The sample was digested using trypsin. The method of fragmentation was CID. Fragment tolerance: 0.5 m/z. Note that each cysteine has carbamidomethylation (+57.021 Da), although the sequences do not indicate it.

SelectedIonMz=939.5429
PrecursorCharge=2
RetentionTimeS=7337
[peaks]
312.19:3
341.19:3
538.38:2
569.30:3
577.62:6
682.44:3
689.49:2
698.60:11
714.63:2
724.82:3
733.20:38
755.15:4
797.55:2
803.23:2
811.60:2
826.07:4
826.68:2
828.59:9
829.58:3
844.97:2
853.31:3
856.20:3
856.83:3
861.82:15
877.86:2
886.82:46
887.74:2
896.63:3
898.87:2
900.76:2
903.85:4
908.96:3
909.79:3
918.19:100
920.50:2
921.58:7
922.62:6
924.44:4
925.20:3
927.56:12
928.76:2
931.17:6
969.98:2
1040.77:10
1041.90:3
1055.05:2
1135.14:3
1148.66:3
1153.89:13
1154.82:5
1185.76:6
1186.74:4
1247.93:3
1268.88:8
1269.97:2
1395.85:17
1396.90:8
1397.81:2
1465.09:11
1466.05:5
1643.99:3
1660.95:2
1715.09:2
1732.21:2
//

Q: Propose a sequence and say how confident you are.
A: [Carbamyl]-LAGEPVDILVNQRIVAK [90%]

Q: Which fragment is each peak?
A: 577.62 = y10^2 | 714.63 = y6 | 733.20 = y13^2 | 797.55 = y14^2 | 811.60 = y7-NH3 | 826.07 = y15^2 | 828.59 = y7 | 829.58 = y7+i | 861.82 = y16^2 | 927.56 = y8 | 928.76 = y8+i | 1040.77 = y9 | 1041.90 = y9+i | 1153.89 = y10 | 1154.82 = y10+i | 1268.88 = y11 | 1269.97 = y11+i | 1465.09 = y13 | 1466.05 = y13+i | 1643.99 = b15-NH3 | 1660.95 = b15 | 1715.09 = b16-NH3 | 1732.21 = b16

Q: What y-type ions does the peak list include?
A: y6, y7, y8, y9, y10, y11, y13, y14, y15 and y16.